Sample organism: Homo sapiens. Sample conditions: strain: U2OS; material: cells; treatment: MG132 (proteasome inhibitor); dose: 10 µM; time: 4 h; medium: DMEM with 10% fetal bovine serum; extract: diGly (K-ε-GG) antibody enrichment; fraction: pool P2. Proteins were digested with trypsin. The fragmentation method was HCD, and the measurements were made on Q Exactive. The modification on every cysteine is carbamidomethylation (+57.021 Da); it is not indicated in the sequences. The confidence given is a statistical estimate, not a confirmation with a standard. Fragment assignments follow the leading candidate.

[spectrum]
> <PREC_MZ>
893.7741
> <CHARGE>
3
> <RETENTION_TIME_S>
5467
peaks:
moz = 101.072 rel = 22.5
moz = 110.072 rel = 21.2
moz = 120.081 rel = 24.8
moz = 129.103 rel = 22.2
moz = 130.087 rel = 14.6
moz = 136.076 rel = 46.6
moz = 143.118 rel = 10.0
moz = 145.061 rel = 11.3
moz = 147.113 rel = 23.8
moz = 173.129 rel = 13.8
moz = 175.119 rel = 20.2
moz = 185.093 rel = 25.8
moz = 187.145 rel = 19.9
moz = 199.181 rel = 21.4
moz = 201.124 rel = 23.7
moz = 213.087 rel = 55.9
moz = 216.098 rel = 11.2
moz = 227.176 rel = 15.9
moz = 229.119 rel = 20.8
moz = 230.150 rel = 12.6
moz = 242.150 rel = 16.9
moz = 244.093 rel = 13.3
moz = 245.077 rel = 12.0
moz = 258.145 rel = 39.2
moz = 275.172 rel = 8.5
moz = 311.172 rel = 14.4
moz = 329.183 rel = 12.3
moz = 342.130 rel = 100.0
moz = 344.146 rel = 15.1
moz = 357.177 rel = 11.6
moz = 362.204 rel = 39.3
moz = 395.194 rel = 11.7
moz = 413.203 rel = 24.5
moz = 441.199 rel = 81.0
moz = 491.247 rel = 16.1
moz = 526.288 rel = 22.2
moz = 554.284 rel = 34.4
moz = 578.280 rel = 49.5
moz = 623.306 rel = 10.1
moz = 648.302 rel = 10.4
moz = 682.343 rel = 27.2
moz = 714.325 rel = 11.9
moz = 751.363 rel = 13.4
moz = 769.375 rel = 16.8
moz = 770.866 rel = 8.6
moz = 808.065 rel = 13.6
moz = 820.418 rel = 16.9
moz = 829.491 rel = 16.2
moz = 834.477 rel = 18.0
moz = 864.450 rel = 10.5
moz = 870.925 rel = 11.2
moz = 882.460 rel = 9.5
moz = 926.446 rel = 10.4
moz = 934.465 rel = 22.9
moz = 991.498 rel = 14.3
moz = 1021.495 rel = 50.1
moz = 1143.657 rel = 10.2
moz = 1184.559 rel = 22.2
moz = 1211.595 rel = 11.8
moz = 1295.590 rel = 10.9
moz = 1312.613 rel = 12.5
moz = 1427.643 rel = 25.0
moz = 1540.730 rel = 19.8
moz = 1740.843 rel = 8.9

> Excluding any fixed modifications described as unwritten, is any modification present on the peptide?
Yes. The peptide carries the following: a diglycine remnant of ubiquitin on K18.

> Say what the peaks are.
147.113 → y1 +K
275.172 → y2 +Q
362.204 → y3 +S
491.247 → y4 +E
578.280 → y5 +S
820.418 → y6 +K[GG]
934.465 → y7 +N
1021.495 → y8 +S
1184.559 → y9 +Y
1312.613 → y10 +Q
1427.643 → y11 +D
714.325 → y11++
1540.730 → y12 +L
770.866 → y12++
1740.843 → y14 +SI
870.925 → y14++
991.498 → y16++ +LQ
1211.595 → y20++
808.065 → y20+++
145.061 → b2 +SG
258.145 → b3 +I
129.103 → y1-H2O
130.087 → y1-NH3
1295.590 → y10-NH3
648.302 → y10-NH3++
926.446 → y15-NH3++
230.150 → a3
311.172 → LQS-H2O internal
329.183 → LQS internal
342.130 → PDE internal
344.146 → DEV internal
357.177 → LDQ internal
441.199 → PDEV internal
554.284 → PDEVL internal
682.343 → PDEVLQ internal
101.072 → immonium Q
136.076 → immonium Y

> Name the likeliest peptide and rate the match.
SGIPDEVLQSILDQYSNK[GG]SESQK
Estimated probability: 99%